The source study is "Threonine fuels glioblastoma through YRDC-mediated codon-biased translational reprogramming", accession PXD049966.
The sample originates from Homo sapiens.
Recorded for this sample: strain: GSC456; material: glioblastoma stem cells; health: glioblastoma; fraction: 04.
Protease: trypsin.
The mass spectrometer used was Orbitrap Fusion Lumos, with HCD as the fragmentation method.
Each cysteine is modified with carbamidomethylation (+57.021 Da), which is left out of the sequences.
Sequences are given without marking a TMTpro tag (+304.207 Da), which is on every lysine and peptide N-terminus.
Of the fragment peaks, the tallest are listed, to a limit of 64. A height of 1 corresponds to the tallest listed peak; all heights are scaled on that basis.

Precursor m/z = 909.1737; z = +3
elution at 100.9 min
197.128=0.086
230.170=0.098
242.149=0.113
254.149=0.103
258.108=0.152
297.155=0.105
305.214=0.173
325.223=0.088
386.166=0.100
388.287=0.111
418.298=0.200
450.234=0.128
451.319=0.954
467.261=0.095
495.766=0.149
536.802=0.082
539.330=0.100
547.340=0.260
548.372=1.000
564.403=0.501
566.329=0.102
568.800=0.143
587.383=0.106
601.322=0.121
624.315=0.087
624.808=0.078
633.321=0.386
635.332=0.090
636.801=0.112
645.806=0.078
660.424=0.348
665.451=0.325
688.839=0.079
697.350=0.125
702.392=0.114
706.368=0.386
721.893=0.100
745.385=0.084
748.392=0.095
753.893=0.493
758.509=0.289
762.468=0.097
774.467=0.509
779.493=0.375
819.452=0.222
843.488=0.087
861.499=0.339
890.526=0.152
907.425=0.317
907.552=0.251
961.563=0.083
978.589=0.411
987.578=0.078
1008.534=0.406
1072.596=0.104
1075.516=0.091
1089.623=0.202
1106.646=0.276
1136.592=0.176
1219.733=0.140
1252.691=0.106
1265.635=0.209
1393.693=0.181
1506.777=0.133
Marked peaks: y1 +K at 451.32 | y2 +L at 564.40 | y3 +T at 665.45 | y4 +N at 779.49 | y5 +Q at 907.55 | y6 +A at 978.59 | y7 +Q at 1106.65 | y8 +I at 1219.73 | b1 +L at 418.30 | b2 +E at 547.34 | b3 +L at 660.42 | b4 +N at 774.47 | b5 +S at 861.50 | b6 +M[+15.9949] at 1008.53 | b7 +Q at 1136.59 | b8 +E at 1265.64 | b9 +Q at 1393.69 | b10 +L at 1506.78 | y4-NH3 at 762.47 | y5-NH3 at 890.53 | y6-NH3 at 961.56 | y7-NH3 at 1089.62 | b5-H2O at 843.49 | b7-CH4SO at 1072.60 | internal-QL at 242.15 | internal-QE at 258.11 | internal-QEQ at 386.17 | tag ion at 305.21
Best candidate: LELNSM[+15.9949]QEQLIQAQNTLK 0.99
PTMs: oxidation on M6 | Calculated monoisotopic mass: 2724.4977 Da | Precursor error: +0.6 ppm | Matched intensity: 55% | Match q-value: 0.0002